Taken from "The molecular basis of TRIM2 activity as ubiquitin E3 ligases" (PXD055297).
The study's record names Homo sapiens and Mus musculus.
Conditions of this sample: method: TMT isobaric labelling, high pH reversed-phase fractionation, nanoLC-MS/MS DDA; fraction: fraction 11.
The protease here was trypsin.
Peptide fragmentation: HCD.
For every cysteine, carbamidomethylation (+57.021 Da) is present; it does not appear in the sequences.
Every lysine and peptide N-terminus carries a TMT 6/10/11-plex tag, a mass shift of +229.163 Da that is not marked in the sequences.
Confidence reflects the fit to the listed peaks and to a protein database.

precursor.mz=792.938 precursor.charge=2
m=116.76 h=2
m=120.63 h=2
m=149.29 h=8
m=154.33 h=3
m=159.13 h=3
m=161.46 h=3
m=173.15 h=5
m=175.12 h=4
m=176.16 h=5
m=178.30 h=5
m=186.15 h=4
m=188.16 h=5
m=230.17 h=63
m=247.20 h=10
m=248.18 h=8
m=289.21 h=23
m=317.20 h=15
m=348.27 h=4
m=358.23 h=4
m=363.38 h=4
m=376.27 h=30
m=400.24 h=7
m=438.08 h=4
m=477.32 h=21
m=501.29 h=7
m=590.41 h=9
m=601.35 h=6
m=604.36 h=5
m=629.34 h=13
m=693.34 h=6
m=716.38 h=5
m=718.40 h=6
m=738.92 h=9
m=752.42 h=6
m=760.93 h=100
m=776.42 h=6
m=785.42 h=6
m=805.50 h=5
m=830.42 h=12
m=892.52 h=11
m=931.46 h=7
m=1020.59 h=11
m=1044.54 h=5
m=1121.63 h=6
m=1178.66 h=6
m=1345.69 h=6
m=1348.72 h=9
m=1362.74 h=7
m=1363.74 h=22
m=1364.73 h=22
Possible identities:
#1 SM[Oxidation]TQSNTLTK [high, 99%]
Calculated mass: 1583.8595 Da; Share of listed intensity explained: 64%; Cleavages seen: 8 of 9; Neutral mass: 1583.861 Da
Interpreted peaks:
m=116.76 h=2 (n/a)
m=120.63 h=2 (n/a)
m=149.29 h=8 (n/a)
m=154.33 h=3 (n/a)
m=159.13 h=3 (n/a)
m=161.46 h=3 (n/a)
m=173.15 h=5 (n/a)
m=175.12 h=4 (n/a)
m=176.16 h=5 (n/a)
m=178.30 h=5 (n/a)
m=186.15 h=4 (n/a)
m=188.16 h=5 (n/a)
m=230.17 h=63 (whole tag)
m=247.20 h=10 (n/a)
m=248.18 h=8 (n/a)
m=289.21 h=23 (a1)
m=317.20 h=15 (b1)
m=348.27 h=4 (n/a)
m=358.23 h=4 (n/a)
m=363.38 h=4 (n/a)
m=376.27 h=30 (y1)
m=400.24 h=7 (b2-CH4SO)
m=438.08 h=4 (n/a)
m=477.32 h=21 (y2)
m=501.29 h=7 (b3-CH4SO)
m=590.41 h=9 (y3)
m=601.35 h=6 (n/a)
m=604.36 h=5 (n/a)
m=629.34 h=13 (b4-CH4SO)
m=693.34 h=6 (b4)
m=716.38 h=5 (b5-CH4SO)
m=718.40 h=6 (n/a)
m=738.92 h=9 (n/a)
m=752.42 h=6 (n/a)
m=760.93 h=100 (prec-CH4SO(2+))
m=776.42 h=6 (n/a)
m=785.42 h=6 (n/a)
m=805.50 h=5 (y5)
m=830.42 h=12 (b6-CH4SO)
m=892.52 h=11 (y6)
m=931.46 h=7 (b7-CH4SO)
m=1020.59 h=11 (y7)
m=1044.54 h=5 (b8-CH4SO)
m=1121.63 h=6 (y8)
m=1178.66 h=6 (n/a)
m=1345.69 h=6 (n/a)
m=1348.72 h=9 (n/a)
m=1362.74 h=7 (n/a)
m=1363.74 h=22 (n/a)
m=1364.73 h=22 (n/a)